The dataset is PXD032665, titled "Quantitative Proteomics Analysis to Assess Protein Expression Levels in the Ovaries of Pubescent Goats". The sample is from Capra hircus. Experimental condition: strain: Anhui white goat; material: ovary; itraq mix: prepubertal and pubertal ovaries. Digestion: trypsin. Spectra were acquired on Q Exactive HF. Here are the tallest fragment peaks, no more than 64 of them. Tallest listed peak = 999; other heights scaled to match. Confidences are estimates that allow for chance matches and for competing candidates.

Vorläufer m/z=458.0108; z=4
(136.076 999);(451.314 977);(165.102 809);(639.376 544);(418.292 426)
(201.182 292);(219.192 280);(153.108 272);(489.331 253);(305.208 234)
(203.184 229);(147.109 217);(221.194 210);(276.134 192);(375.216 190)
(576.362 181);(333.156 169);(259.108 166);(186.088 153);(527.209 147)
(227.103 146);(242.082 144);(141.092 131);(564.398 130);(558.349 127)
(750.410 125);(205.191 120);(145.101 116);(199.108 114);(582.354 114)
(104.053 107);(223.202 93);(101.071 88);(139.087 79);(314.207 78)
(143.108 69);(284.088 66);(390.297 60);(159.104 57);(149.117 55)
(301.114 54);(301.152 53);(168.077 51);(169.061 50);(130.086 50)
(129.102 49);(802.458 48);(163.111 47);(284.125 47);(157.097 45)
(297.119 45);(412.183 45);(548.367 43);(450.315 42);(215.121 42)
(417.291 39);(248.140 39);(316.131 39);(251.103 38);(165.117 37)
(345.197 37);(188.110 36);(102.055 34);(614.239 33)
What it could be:
1) [iTRAQ8plex]-IASPEGQDYLK[iTRAQ8plex] (99%)
Calculated mass: 1828.0192 Da; Share of listed intensity explained: 38%; Bond coverage: 6 of 10; Residues whose order the peaks leave open: P4-E5, G6-Y9
Fragment annotation:
(136.076 999) imm. Y;(451.314 977) y1+;(165.102 809) ?;(639.376 544) ?;(418.292 426) b1+
(201.182 292) ?;(219.192 280) ?;(153.108 272) ?;(489.331 253) b2+;(305.208 234) cleaved tag
(203.184 229) ?;(147.109 217) ?;(221.194 210) ?;(276.134 192) ?;(375.216 190) ?
(576.362 181) b3+;(333.156 169) ?;(259.108 166) ?;(186.088 153) ?;(527.209 147) internal PEGQD
(227.103 146) ?;(242.082 144) ?;(141.092 131) ?;(564.398 130) y2+;(558.349 127) b3-H2O+
(750.410 125) ?;(205.191 120) ?;(145.101 116) ?;(199.108 114) ?;(582.354 114) ?
(104.053 107) ?;(223.202 93) ?;(101.071 88) imm. Q;(139.087 79) ?;(314.207 78) ?
(143.108 69) ?;(284.088 66) ?;(390.297 60) a1+;(159.104 57) ?;(149.117 55) ?
(301.114 54) internal GQD;(301.152 53) ?;(168.077 51) ?;(169.061 50) ?;(130.086 50) ?
(129.102 49) ?;(802.458 48) b5+;(163.111 47) ?;(284.125 47) ?;(157.097 45) ?
(297.119 45) ?;(412.183 45) internal PEGQ;(548.367 43) a3+;(450.315 42) ?;(215.121 42) ?
(417.291 39) ?;(248.140 39) ?;(316.131 39) ?;(251.103 38) ?;(165.117 37) ?
(345.197 37) ?;(188.110 36) ?;(102.055 34) imm. E;(614.239 33) ?